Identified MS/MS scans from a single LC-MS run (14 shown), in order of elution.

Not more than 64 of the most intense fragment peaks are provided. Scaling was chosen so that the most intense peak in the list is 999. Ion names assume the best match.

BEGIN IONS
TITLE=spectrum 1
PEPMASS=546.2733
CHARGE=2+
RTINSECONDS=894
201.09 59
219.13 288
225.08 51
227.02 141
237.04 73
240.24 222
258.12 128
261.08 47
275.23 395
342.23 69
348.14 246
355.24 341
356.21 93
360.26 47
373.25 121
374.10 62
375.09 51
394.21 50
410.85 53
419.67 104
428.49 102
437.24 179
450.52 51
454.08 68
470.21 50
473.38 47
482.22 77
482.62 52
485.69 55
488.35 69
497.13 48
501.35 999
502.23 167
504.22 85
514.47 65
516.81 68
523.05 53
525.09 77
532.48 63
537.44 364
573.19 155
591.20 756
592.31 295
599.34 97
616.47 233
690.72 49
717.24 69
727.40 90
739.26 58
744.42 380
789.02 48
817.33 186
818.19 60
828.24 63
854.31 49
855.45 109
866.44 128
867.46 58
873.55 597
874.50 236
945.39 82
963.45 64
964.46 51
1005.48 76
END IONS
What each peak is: 201.09 = b2-H2O, 219.13 = b2, 258.12 = y2-NH3, 275.23 = y2, 348.14 = b3, 428.49 = y7-H2O²⁺, 437.24 = y7²⁺, 501.35 = y4, 502.23 = y4 13C, 537.44 = prec-H2O²⁺, 573.19 = b5-H2O, 591.20 = b5, 592.31 = b5 13C, 599.34 = y5-NH3, 616.47 = y5, 727.40 = y6-NH3, 744.42 = y6, 817.33 = b7, 818.19 = b7 13C, 855.45 = y7-H2O, 873.55 = y7, 874.50 = y7 13C, 945.39 = b8
Proposed sequence: SMEKDPEKK (near certain)
Matched intensity: 66% | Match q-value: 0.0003 | Protein: Chlorophyll a-b binding protein 6, chloroplastic (LHCA1, Q01667)

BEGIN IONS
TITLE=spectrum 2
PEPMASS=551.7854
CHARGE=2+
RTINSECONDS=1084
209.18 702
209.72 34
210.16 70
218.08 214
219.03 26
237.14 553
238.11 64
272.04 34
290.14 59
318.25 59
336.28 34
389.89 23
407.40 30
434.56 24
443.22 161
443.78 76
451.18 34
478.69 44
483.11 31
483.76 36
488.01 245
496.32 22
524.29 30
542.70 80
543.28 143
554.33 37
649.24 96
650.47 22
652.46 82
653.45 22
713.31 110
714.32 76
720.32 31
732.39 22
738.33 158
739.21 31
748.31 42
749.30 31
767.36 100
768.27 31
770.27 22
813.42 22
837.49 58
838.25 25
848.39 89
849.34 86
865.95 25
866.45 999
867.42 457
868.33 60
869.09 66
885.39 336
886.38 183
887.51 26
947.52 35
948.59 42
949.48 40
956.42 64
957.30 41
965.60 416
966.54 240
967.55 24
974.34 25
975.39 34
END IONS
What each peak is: 209.18 = a2, 218.08 = y2, 237.14 = b2, 318.25 = b3-H2O, 336.28 = b3, 443.22 = b7²⁺, 451.18 = b4, 496.32 = y4, 542.70 = prec-H2O²⁺, 652.46 = y5, 653.45 = y5 13C, 767.36 = y6, 768.27 = y6 13C, 848.39 = y7-H2O, 866.45 = y7, 867.42 = y7 13C, 885.39 = b7, 886.38 = b7 13C, 947.52 = y8-H2O, 956.42 = b8, 957.30 = b8 13C, 965.60 = y8, 966.54 = y8 13C
Proposed sequence: HVVDRYDAK (near certain)
Matched intensity: 69% | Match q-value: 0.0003

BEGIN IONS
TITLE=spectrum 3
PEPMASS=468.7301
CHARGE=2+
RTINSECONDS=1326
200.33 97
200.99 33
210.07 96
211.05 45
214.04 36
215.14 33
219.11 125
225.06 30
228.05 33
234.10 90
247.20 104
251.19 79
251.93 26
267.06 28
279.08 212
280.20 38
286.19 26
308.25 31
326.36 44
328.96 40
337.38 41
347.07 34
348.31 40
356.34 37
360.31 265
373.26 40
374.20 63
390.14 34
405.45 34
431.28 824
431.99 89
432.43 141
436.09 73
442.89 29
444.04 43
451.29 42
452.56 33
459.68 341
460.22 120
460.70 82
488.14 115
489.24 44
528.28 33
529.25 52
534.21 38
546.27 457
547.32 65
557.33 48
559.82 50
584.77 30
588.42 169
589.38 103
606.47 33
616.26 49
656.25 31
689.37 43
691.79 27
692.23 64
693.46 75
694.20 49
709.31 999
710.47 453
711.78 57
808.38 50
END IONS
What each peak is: 200.33 = a2, 210.07 = b2-H2O, 228.05 = b2, 286.19 = y2-NH3, 360.31 = y3, 373.26 = b3-H2O, 374.20 = b3-NH3, 431.28 = y4, 459.68 = prec-H2O²⁺, 488.14 = b4-H2O, 528.28 = y5-H2O, 529.25 = y5-NH3, 546.27 = y5, 547.32 = y5 13C, 616.26 = b6-H2O, 709.31 = y6, 710.47 = y6 13C, 808.38 = y7
Proposed sequence: QVYDAGQR (near certain)
Matched intensity: 60% | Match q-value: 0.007 | Protein: Pyridoxal phosphate homeostasis protein (At1g11930, Q944L8)

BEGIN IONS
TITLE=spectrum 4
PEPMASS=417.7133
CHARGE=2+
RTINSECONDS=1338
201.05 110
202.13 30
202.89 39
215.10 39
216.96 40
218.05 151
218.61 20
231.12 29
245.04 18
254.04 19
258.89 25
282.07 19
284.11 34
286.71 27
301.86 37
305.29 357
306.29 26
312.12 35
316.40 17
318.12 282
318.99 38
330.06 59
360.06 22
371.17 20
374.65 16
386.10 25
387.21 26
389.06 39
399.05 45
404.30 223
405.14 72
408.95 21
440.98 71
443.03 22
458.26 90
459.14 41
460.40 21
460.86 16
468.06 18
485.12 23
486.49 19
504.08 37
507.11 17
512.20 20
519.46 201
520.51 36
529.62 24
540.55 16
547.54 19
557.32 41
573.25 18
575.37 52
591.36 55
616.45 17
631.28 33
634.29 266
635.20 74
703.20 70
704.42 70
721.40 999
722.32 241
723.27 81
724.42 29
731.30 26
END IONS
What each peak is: 201.05 = b2, 218.05 = y2, 305.29 = y3, 318.12 = y6²⁺, 404.30 = y4, 405.14 = y4 13C, 512.20 = b5-H2O, 519.46 = y5, 520.51 = y5 13C, 634.29 = y6, 635.20 = y6 13C, 721.40 = y7, 722.32 = y7 13C
Proposed sequence: ISDDVSAK (near certain)
Matched intensity: 64% | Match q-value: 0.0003

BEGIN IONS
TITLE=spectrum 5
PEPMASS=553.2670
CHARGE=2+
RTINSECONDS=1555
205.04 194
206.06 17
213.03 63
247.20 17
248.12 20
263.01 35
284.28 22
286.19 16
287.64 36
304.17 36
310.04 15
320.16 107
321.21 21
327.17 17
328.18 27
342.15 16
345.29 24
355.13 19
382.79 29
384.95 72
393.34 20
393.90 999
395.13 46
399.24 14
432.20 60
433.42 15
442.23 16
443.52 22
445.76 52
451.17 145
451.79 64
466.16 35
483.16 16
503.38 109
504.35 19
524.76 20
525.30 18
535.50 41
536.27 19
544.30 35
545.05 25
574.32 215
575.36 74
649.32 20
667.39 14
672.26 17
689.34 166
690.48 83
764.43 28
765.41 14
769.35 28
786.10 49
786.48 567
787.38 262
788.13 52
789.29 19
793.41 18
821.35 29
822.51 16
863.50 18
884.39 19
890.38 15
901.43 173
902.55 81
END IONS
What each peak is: 205.04 = b2, 287.64 = y5²⁺, 304.17 = y2, 320.16 = b3, 345.29 = y6²⁺, 393.90 = y7²⁺, 432.20 = y3, 451.17 = y8²⁺, 503.38 = y4, 504.35 = y4 13C, 524.76 = y9²⁺, 544.30 = prec-H2O²⁺, 574.32 = y5, 575.36 = y5 13C, 689.34 = y6, 690.48 = y6 13C, 769.35 = y7-NH3, 786.48 = y7, 787.38 = y7 13C, 901.43 = y8, 902.55 = y8 13C
Proposed sequence: GFDPDAAKER (near certain)
Matched intensity: 75% | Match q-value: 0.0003 | Protein: Protein SUPPRESSOR OF QUENCHING 1, chloroplastic (SOQ1, Q8VZ10)

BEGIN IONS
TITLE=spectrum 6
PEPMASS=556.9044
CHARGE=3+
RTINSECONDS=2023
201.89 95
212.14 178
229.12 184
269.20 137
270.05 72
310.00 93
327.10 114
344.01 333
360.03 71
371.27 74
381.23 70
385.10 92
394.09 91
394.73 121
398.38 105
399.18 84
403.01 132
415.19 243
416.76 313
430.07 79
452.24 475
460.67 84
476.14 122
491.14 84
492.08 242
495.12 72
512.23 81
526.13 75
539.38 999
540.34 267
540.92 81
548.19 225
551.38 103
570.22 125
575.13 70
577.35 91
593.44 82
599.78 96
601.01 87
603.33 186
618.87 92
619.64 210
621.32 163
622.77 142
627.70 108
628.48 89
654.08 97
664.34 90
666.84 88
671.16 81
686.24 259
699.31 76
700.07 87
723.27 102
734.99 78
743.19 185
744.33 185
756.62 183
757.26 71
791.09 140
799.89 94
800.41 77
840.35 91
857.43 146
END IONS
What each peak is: 229.12 = b2, 327.10 = b3-NH3, 344.01 = b3, 415.19 = b4, 452.24 = y4, 495.12 = b5-NH3, 512.23 = b5, 539.38 = y5, 540.34 = y5 13C, 627.70 = y12²⁺, 686.24 = y6, 743.19 = y7, 857.43 = y8
Proposed sequence: NNDAPGNENGFSGGYR (near certain)
Matched intensity: 37% | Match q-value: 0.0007 | Protein: RGG repeats nuclear RNA binding protein C (RGGC, Q9LVT8)

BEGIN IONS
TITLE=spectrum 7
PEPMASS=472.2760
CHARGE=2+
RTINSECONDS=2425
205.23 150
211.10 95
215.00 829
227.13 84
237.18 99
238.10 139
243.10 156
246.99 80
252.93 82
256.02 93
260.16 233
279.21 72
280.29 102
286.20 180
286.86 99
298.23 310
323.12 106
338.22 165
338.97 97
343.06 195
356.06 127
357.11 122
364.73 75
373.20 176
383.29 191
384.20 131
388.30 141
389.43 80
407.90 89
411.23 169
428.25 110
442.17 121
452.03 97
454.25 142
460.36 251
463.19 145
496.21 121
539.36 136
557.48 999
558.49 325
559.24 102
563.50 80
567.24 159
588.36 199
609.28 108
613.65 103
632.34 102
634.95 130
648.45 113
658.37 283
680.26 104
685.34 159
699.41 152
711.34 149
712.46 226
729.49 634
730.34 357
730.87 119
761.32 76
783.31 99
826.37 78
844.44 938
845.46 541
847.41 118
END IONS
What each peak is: 215.00 = b2, 243.10 = y2-NH3, 260.16 = y2, 279.21 = y5²⁺, 286.20 = b3, 373.20 = y3, 460.36 = y4, 463.19 = prec-H2O²⁺, 557.48 = y5, 558.49 = y5 13C, 658.37 = y6, 729.49 = y7, 730.34 = y7 13C, 826.37 = y8-H2O, 844.44 = y8, 845.46 = y8 13C
Proposed sequence: VDATPSLIK (near certain)
Matched intensity: 51% | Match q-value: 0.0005

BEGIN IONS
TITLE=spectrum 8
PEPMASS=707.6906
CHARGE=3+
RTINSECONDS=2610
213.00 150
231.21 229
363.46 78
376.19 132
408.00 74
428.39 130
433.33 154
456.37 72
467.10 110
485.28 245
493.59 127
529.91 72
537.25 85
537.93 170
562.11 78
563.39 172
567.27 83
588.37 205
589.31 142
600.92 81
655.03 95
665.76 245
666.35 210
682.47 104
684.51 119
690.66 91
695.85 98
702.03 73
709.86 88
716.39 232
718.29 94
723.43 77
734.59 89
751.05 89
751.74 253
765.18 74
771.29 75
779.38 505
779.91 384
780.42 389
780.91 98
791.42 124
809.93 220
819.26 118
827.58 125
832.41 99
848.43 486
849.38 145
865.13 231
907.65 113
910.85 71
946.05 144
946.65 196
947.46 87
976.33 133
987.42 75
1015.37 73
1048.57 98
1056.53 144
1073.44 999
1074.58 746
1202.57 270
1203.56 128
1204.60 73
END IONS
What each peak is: 213.00 = b2-H2O, 231.21 = b2, 376.19 = b3-H2O, 537.25 = y11²⁺, 563.39 = y5, 665.76 = y13²⁺ or b13²⁺, 702.03 = prec-H2O³⁺, 716.39 = y7-H2O, 734.59 = y7, 751.05 = y15²⁺, 779.38 = y16²⁺, 791.42 = y8 or b8, 848.43 = y9, 849.38 = y9 13C, 946.05 = y19²⁺, 976.33 = y10, 987.42 = y20-H2O²⁺, 1048.57 = b10, 1073.44 = y11, 1074.58 = y11 13C, 1202.57 = y12, 1203.56 = y12 13C
Proposed sequence: ETYGIGGLKEPQGGGNTSSLR (near certain)
Matched intensity: 49% | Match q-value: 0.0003

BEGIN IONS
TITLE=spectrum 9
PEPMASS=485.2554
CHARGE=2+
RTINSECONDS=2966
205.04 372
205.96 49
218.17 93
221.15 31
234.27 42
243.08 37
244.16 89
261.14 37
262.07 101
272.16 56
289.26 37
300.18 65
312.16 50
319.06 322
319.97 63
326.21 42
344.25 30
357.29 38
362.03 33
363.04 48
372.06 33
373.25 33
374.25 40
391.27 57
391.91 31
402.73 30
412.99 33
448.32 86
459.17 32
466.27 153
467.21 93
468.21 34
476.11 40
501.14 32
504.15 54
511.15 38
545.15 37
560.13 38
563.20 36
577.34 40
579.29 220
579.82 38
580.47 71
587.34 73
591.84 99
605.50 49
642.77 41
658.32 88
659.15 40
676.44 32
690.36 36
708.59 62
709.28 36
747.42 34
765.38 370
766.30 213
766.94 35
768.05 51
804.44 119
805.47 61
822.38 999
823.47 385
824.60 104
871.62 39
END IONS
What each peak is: 205.04 = b2, 218.17 = y2, 244.16 = b3-H2O, 262.07 = b3, 319.06 = y3, 391.27 = b4, 448.32 = y4-H2O, 466.27 = y4, 504.15 = b5, 579.29 = y5, 690.36 = y6-H2O, 747.42 = y7-H2O, 765.38 = y7, 766.30 = y7 13C, 804.44 = y8-H2O, 822.38 = y8
Proposed sequence: FGGELFTAK (near certain)
Matched intensity: 56% | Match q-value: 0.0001

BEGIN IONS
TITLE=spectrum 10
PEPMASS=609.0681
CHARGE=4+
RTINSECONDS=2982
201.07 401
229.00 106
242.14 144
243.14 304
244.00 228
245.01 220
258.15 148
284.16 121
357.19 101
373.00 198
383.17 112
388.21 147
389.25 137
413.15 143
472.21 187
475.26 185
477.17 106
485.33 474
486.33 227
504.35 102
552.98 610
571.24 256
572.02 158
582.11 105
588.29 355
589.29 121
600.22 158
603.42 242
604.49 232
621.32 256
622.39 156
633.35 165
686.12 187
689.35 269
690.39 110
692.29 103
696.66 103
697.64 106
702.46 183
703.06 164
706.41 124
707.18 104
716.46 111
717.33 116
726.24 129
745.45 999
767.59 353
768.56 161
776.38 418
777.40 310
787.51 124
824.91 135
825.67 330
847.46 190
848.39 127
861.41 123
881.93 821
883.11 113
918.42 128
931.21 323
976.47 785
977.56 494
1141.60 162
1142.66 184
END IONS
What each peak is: 201.07 = b2, 258.15 = b3, 388.21 = y4, 475.26 = y5, 571.24 = y12²⁺, 588.29 = y17³⁺, 603.42 = y6, 686.12 = y14²⁺, 716.46 = y7, 726.24 = y21³⁺, 745.45 = y22³⁺, 767.59 = y15²⁺, 787.51 = y8, 824.91 = y16²⁺, 881.93 = y17²⁺, 931.21 = y18²⁺, 1141.60 = y12
Proposed sequence: SLGADEVLDYKTPEGAALKSPSGK (near certain)
Matched intensity: 35% | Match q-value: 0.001

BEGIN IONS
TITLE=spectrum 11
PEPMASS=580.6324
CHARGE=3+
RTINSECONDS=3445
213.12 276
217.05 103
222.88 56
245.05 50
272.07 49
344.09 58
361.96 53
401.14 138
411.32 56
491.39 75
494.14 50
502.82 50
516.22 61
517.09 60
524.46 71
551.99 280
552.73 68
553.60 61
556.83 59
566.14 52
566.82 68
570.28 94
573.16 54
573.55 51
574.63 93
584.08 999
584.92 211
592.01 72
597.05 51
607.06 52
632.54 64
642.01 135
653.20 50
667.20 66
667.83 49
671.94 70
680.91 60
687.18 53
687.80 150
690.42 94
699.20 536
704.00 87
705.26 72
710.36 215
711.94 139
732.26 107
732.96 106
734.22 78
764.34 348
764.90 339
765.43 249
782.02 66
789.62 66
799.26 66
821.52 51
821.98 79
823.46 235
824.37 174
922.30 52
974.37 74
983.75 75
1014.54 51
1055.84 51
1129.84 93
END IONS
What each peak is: 213.12 = b2, 344.09 = b3, 574.63 = prec-H2O³⁺, 584.08 = y10²⁺ or b10²⁺, 699.20 = y12²⁺, 710.36 = y6, 764.34 = y13²⁺, 823.46 = y7
Proposed sequence: VLMDDPM[+15.9949]VLHGDIIR (near certain)
Matched intensity: 36% | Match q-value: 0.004

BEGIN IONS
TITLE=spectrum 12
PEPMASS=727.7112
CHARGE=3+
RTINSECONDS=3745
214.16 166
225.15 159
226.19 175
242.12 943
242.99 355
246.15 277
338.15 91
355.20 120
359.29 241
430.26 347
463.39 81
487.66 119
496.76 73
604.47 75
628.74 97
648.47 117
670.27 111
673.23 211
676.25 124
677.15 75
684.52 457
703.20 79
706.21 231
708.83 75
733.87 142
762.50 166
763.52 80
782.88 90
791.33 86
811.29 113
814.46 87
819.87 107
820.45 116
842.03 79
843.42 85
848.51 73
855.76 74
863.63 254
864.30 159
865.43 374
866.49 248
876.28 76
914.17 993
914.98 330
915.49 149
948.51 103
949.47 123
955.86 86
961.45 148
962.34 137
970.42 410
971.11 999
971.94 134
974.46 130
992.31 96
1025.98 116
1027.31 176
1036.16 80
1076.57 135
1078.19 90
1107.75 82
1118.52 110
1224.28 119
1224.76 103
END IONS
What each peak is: 214.16 = a2, 242.12 = b2, 246.15 = y2, 338.15 = b3-NH3, 355.20 = b3, 359.29 = y3, 430.26 = y4, 673.23 = y6, 676.25 = y11²⁺, 733.87 = y12²⁺, 762.50 = y13²⁺, 819.87 = y14²⁺, 820.45 = y7, 863.63 = y15²⁺, 876.28 = b15²⁺, 914.17 = y16²⁺, 948.51 = y8, 970.42 = y17²⁺, 1076.57 = y9
Proposed sequence: LQLTSDGDKFQQFQDALVK (near certain)
Matched intensity: 42% | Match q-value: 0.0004

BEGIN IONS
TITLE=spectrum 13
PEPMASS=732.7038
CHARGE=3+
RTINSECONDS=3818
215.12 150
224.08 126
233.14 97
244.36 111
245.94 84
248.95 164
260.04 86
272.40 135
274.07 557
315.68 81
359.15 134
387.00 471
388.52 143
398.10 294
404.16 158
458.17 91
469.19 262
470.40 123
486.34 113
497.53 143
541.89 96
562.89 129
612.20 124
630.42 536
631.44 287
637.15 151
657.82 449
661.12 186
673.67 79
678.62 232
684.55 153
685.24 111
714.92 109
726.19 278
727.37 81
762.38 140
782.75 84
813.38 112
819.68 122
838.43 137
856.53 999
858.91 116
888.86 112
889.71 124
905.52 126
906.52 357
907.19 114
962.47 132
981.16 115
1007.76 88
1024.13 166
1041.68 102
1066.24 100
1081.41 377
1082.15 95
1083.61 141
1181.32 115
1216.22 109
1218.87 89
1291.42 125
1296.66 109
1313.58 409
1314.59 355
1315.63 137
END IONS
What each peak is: 245.94 = a3, 274.07 = b3, 315.68 = y6²⁺, 359.15 = a4, 387.00 = b4, 404.16 = y4, 458.17 = a5, 630.42 = y6, 631.44 = y6 13C, 657.82 = y12²⁺, 726.19 = b13²⁺ or y13²⁺, 905.52 = y16²⁺, 962.47 = y17²⁺ or b9-H2O, 1313.58 = y12, 1314.59 = y12 13C
Proposed sequence: SGEIVPYHPPFNLDPEVGTK (very likely)
Matched intensity: 35% | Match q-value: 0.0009 | Protein: Triacylglycerol lipase SDP1 (SDP1, Q9LZA6)

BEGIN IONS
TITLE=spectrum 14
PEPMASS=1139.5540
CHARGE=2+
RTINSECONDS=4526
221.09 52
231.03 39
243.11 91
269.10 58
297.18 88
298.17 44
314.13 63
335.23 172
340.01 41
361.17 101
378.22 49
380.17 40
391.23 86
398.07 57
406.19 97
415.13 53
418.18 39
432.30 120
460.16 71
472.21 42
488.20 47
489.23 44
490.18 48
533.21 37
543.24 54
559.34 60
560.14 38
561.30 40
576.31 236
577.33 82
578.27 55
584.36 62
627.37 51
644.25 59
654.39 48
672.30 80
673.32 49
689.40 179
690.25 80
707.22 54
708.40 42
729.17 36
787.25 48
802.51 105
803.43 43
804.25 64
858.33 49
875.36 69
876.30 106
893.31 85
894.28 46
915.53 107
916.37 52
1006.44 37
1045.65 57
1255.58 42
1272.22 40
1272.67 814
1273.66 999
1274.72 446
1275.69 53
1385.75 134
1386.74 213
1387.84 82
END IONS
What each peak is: 221.09 = b2, 335.23 = b3, 378.22 = a4, 391.23 = y3, 406.19 = b4, 460.16 = b5-NH3, 559.34 = y5-NH3, 561.30 = b6-NH3, 576.31 = y5, 577.33 = y5 13C, 578.27 = b6, 672.30 = y6-NH3, 689.40 = y6, 707.22 = b7, 802.51 = y7, 803.43 = y7 13C, 875.36 = b9-H2O, 876.30 = b9-NH3, 893.31 = b9, 894.28 = b9 13C, 915.53 = y8, 916.37 = y8 13C, 1006.44 = b10, 1255.58 = y11-NH3, 1272.67 = y11, 1385.75 = y12
Proposed sequence: YGNAATEGEIPMELLLGQSER (near certain)
Matched intensity: 45% | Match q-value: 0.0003

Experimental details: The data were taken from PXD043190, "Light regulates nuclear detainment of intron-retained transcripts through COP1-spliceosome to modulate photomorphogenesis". Material from Arabidopsis thaliana was analysed. Cleavage enzyme: trypsin. MS instrument: Orbitrap Fusion | fragmentation: HCD. Fragment masses are of low resolution, good to about 0.5 m/z.